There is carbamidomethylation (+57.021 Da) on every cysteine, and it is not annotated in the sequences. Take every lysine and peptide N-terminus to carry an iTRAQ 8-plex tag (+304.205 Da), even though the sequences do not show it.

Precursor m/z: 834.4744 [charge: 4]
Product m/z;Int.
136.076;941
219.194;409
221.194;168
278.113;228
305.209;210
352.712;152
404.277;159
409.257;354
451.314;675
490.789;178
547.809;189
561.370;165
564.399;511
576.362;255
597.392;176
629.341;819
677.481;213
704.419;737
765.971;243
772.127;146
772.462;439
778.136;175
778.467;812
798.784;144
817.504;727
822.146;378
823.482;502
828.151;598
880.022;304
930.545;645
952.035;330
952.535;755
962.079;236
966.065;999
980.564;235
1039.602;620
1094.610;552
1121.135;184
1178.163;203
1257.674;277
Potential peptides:
  TGIQIYNYFATLDEKYEILK (99%)
Modifications: only the fixed ones | Chemical formula: C135[13C]21H244N33[15N]3O43 | Calculated monoisotopic mass: 3333.8629 Da | Precursor mass error: +1.7 ppm | Intensity explained: 58% | Protein match: Uncharacterized protein (PTTT1_LOCUS1265, A0A8J9X013) | Species: Phaeodactylum tricornutum | Neutral mass: 3333.868 Da | Order taken from the database: T1-I3, E14-E17
Interpreted peaks: y11++ at 966.065 | Imm-Y at 136.076 | b4 at 704.419 | b5 at 817.504 | y1 at 451.314 | y10++ at 930.545 | y12++ at 1039.602 | b7 at 1094.610 | y2 at 564.399 | y8++ at 823.482 | y9++ at 880.022 | b8 at 1257.674 | b3 at 576.362 | y7++ at 765.971 | b6 at 980.564 | YN internal at 278.113 | y3 at 677.481 | tag ion at 305.209 | y14++ at 1178.163 | y13++ at 1121.135

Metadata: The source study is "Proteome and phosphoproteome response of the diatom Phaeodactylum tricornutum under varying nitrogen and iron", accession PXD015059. The analysed material came from Phaeodactylum tricornutum. Experimental condition: material: cells. The enzyme used for digestion was trypsin. Data acquired on LTQ Orbitrap Velos.